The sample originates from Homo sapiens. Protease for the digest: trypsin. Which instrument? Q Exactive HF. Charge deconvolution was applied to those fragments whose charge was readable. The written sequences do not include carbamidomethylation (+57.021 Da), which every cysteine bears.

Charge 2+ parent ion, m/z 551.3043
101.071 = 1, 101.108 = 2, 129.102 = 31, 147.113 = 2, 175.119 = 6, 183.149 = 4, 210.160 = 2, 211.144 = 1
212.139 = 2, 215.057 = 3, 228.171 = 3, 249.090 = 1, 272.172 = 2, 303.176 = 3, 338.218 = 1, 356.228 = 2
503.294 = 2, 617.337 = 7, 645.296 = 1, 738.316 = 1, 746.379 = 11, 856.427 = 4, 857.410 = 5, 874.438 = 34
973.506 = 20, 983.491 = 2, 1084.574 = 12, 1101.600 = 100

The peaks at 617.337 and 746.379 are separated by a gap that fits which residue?
A difference of 129.042 is observed; it matches glutamate (E), residue mass 129.043.

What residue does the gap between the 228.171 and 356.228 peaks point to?
Gap: 128.057 | Match: glutamine (Q) | Residue mass: 128.059

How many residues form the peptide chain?
Length: 9 residues.

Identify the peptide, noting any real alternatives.
  KVQENSIQR (confident)

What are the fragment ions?
y1 175.12 | y2 303.18 | y4 503.29 | y5 617.34 | y6 746.38 | y7 874.44 | y8 973.51 | b2 228.17 | b3 356.23 | y7-H2O 856.43 | y7-NH3 857.41 | b2-H2O 210.16 | b2-NH3 211.14 | b3-H2O 338.22 | a1 101.11 | precursor 1101.60 | imm Q 101.07

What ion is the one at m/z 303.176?
You are looking at y2 at m/z 303.176, which corresponds to the last 2 residues (QR), charge 1+.

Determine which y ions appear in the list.
y1, y2, y4, y5, y6, y7 and y8.